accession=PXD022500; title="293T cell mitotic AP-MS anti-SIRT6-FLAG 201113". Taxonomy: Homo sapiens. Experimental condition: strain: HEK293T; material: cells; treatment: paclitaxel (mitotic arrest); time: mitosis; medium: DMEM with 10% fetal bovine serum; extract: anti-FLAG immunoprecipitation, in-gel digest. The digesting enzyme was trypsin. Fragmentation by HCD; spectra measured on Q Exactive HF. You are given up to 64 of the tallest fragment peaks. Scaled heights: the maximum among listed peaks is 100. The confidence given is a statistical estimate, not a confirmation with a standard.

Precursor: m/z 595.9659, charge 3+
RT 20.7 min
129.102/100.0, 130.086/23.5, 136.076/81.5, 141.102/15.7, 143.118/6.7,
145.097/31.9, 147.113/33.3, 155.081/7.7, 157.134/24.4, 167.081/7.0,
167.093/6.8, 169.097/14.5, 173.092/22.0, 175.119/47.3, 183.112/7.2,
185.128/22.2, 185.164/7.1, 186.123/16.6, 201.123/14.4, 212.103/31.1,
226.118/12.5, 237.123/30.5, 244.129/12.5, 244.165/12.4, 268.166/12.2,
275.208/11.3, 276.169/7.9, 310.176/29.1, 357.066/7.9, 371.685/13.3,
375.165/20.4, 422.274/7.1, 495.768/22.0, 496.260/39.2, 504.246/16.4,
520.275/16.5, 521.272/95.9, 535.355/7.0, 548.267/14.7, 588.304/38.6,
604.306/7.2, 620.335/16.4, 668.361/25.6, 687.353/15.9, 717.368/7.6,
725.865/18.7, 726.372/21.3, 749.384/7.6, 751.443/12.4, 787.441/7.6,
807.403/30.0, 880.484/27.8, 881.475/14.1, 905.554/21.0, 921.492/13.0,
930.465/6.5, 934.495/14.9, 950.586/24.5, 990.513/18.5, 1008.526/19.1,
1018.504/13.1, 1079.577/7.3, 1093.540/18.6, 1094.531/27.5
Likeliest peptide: ATYDKLC(+57.02)K(+57.02)EVPNYK
Conf.: very likely
Modified residues: carbamidomethylation on C7 and carbamidomethylation on K8
Chemical formula: C79H124N20O25S
Precursor error: -0.5 ppm
Matched intensity: 48%
From protein: Small ribosomal subunit protein eS25 (RPS25, P62851)
Organism: Homo sapiens
Observed mass: 1784.876 Da
Residues whose order the peaks leave open: A1-T2, P11-N12
Annotation: y1-H2O 129.102; y1-NH3 130.086; imm(Y) 136.076; a2 145.097; y1 147.113; b2-H2O 155.081; b2 173.092; y2 310.176; internal-PNY 375.165; y4-NH3 504.246; internal-YDKL 520.275; y4 521.272; y9 2+ 604.306; y5 620.335; y10 2+ 668.361; y11 2+ 725.865; y11 2+ iso1 726.372; y6 749.384; y12 2+ 807.403; y7 934.495; y8 1094.531